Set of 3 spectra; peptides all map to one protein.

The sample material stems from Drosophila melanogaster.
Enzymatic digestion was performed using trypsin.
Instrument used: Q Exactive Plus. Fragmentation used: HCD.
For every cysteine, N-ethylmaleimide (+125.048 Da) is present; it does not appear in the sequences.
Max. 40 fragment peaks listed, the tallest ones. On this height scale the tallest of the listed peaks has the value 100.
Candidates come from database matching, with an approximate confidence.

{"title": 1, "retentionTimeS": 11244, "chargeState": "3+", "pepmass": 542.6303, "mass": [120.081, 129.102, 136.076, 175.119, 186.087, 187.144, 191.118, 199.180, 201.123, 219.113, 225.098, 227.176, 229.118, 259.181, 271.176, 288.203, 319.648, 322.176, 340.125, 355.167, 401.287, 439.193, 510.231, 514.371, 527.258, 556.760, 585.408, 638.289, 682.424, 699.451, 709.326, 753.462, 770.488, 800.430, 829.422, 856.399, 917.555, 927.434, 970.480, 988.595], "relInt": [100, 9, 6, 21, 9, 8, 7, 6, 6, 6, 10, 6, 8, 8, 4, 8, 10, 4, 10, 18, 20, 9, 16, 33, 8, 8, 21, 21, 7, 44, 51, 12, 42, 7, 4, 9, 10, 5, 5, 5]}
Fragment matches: imm(F) 120.081, y1 175.119, internal-AN 186.087, internal-AF-CO 191.118, internal-LL-CO 199.180, internal-AF 219.113, b2 225.098, internal-LL 227.176, y2-NH3 271.176, y2 288.203, b6++ 319.648, b3 340.125, b7++ 355.167, y3 401.287, b4 439.193, b5 510.231, y4 514.371, b11++ 556.760, y5 585.408, b6 638.289, y6-NH3 682.424, y6 699.451, b7 709.326, y7-NH3 753.462, y7 770.488, b8 856.399, y8 917.555, b9 927.434, y9 988.595
Peptide call: SHDVAQAFANALLLR
Match confidence: 0.99

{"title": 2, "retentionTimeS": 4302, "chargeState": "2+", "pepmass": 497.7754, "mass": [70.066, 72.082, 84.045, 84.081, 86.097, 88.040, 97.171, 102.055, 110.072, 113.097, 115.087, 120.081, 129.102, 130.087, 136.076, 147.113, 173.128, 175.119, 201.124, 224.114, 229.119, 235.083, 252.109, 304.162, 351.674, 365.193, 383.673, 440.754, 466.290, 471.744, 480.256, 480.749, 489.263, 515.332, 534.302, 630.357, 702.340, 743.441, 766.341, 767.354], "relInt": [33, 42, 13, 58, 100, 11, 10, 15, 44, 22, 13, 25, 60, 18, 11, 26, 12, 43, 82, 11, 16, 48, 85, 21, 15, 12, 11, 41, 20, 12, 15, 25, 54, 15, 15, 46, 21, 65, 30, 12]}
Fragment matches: imm(L/I) 86.097, imm(D) 88.040, imm(H) 110.072, y1 175.119, internal-ID-CO 201.124, a2 224.114, internal-ID 229.119, b2-NH3 235.083, b2 252.109, b3 365.193, y7++ 440.754, prec-NH3++ 489.263, y4 515.332, y5 630.357, y6 743.441
Peptide call: NHIDNLLR
Match confidence: 0.99

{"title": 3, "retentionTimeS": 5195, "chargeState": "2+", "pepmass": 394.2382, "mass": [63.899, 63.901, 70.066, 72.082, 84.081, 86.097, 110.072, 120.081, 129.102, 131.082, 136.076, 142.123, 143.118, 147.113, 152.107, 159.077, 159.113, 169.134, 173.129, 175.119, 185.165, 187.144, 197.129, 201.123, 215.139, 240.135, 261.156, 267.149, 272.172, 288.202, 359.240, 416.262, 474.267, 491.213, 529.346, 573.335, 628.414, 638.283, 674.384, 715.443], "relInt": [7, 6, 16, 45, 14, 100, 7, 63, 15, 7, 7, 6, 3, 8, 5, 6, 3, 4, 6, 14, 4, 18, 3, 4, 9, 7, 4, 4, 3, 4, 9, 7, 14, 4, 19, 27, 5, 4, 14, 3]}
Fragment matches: imm(V) 72.082, imm(L/I) 86.097, internal-TV-CO 173.129, y1 175.119, a2 187.144, b2-H2O 197.129, internal-TV 201.123, b2 215.139, y2 288.202, y3 359.240, y4 474.267, y5 573.335, y6 674.384
Peptide call: LTVDALR
Match confidence: 0.99

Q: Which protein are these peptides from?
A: Serine/threonine-protein kinase Smg1 (nonC, Q70PP2).